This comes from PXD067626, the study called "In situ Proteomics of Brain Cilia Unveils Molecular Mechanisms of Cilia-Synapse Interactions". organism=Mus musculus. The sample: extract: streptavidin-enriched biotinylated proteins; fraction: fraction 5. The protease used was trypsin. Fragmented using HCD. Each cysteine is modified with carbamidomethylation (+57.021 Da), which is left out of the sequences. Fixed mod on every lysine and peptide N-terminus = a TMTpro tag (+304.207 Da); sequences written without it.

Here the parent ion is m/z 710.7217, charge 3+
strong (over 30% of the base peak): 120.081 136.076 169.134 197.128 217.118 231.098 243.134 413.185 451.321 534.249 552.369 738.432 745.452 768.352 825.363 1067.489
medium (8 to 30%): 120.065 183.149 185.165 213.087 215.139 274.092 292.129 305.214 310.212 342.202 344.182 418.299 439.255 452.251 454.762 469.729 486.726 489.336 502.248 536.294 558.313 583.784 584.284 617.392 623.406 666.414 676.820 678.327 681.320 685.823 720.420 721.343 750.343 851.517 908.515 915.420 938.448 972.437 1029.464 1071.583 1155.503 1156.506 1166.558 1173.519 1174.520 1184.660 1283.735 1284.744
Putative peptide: EEDM(ox)LEVLLDATK
Confidence: secure, 99%
Also possible: none
Chemical formula: C80[13C]14H158N16[15N]4O32S | Error: +0.5 ppm | Bonds covered: 10 of 12 | Protein: Tenascin-R (Tnr, Q8BYI9) | Protein positions: 814-826 | Order taken from the database: E1-D3
Interpreted peaks: 825.363 b4 | 451.321 y1 | 552.369 y2 | 738.432 y4 | 1067.489 b6 | 623.406 y3 | 678.327 b3 | 1166.558 b7 | 851.517 y5 | 938.448 b5 | 342.202 internal LEV | 305.214 whole tag | 720.420 y4-H2O